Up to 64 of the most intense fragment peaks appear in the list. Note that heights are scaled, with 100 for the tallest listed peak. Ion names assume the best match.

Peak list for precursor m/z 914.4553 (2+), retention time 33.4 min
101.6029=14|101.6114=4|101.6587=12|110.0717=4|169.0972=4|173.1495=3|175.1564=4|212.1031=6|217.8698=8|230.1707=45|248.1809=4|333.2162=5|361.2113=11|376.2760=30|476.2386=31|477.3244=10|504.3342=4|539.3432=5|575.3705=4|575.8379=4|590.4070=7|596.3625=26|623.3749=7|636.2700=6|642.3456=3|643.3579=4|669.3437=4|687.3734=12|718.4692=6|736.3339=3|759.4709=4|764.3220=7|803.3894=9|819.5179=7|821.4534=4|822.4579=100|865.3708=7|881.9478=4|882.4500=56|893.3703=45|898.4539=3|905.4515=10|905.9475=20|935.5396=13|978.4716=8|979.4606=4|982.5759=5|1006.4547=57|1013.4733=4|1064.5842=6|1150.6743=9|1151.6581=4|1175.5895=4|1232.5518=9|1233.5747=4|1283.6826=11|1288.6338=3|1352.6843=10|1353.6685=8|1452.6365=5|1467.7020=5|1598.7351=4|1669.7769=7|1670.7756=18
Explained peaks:
- y1 +K[TMT6plex], 376.2760
- y2 +Y, 539.3432
- y3 +G, 596.3625
- y5 +PE, 822.4579
- y6 +I, 935.5396
- y7 +E, 1064.5842
- y9 +C[Carbamidomethyl]Q, 1352.6843
- y10 +D, 1467.7020
- b1 +[TMT6plex]-M, 361.2113
- b2 +D, 476.2386
- b3 +C[Carbamidomethyl], 636.2700
- b4 +Q, 764.3220
- b5 +E, 893.3703
- b6 +I, 1006.4547
- b8 +PE, 1232.5518
- b10 +GY, 1452.6365
- a1, 333.2162
- a4, 736.3339
- a5, 865.3708
- precursor-H2O++, 905.4515
- precursor-NH3++, 905.9475
- intact tag, 230.1707
Peptide: [TMT6plex]-MDC[Carbamidomethyl]QEIPEGYK[TMT6plex]
Confidence: 99%
PTMs: a TMT 6/10/11-plex tag on the N-terminus, carbamidomethylation on C3 and a TMT 6/10/11-plex tag on K11
Theoretical neutral mass: 1826.8949 Da
Precursor error: +0.7 ppm
Bond coverage: 9 of 10
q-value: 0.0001
Species: Rattus norvegicus

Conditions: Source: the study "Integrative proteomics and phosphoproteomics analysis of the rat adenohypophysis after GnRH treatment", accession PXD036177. The sample originates from Rattus norvegicus. Conditions of this sample: material: adenohypophysis; multiplexed conditions: negative control and GnRH (gonadorelin) treated. enzyme=trypsin. MS/MS on Q Exactive HF, fragmentation by HCD.